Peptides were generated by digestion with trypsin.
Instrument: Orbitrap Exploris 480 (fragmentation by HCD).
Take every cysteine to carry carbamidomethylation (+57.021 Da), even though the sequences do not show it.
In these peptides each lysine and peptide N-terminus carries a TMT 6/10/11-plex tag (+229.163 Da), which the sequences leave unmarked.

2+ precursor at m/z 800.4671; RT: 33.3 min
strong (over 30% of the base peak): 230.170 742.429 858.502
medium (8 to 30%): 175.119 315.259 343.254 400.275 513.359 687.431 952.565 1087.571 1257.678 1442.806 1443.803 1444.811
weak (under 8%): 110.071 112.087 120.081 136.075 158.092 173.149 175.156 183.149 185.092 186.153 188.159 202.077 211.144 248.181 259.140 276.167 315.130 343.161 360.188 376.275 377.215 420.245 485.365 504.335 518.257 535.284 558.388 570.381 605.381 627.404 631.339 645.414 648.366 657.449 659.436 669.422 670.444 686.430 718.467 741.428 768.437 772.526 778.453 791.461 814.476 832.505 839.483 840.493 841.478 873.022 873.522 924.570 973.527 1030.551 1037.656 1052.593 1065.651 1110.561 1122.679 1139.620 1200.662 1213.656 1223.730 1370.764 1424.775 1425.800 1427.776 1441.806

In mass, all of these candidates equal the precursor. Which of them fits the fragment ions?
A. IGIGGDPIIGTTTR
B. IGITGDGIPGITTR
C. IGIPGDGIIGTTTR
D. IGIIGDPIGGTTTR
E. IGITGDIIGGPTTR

A = IGIGGDPIIGTTTR.

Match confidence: almost certain, 99%
Ion assignments: y1 at 175.119, y2 at 276.167, y3 at 377.215, y5 at 535.284, y6 at 648.366, y8 at 858.502, y9 at 973.527, y10 at 1030.551, y11 at 1087.571, y12 at 1200.662, y13 at 1257.678, b1 at 343.254, b2 at 400.275, b3 at 513.359, b4 at 570.381, b5 at 627.404, b6 at 742.429, b7 at 839.483, b8 at 952.565, b9 at 1065.651, b10 at 1122.679, b11 at 1223.730, y1-NH3 at 158.092, y2-NH3 at 259.140, y3-NH3 at 360.188, y5-NH3 at 518.257, y6-NH3 at 631.339, y8-H2O at 840.493, y8-NH3 at 841.478, a1 at 315.259, a3 at 485.365, a8 at 924.570, a9 at 1037.656, precursor-H2O++ at 791.461, internal-PI-CO at 183.149, internal-PI at 211.144, internal-IGGD at 343.161, R-NH3 immonium at 112.087, tag ion at 230.170